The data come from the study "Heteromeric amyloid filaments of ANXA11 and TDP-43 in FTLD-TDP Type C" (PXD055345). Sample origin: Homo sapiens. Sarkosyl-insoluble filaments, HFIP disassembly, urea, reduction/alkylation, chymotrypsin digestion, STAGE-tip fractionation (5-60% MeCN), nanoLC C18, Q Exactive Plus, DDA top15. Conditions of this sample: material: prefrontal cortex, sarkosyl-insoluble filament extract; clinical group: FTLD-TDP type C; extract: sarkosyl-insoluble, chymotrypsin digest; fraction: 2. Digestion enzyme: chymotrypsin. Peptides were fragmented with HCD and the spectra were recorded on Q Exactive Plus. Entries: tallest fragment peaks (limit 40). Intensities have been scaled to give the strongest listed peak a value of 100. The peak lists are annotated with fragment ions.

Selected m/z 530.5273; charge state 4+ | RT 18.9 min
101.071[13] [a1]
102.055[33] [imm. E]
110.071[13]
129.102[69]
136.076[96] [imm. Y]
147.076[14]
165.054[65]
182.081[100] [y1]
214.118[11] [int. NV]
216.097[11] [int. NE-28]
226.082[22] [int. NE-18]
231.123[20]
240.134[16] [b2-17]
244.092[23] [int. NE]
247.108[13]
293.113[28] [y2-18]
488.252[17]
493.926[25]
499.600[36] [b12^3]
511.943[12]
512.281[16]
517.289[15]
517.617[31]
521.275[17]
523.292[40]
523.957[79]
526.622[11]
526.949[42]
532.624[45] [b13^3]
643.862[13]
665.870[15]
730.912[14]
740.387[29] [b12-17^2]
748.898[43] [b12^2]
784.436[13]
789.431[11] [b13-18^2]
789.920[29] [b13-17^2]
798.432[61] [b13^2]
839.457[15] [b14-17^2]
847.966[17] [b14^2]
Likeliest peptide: QKRQKQVKDNENVVNEY, probability 90%
Molecular formula: C89H147N29O31
Monoisotopic mass: 2118.0818 Da
Backbone bonds with an ion: 4 of 16
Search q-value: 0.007
Protein match: Fibrinogen beta chain (FGB, P02675)
Residues: 156-172
Neutral mass: 2118.080 Da
Stretches of unproven order: Q1-N12, N15-E16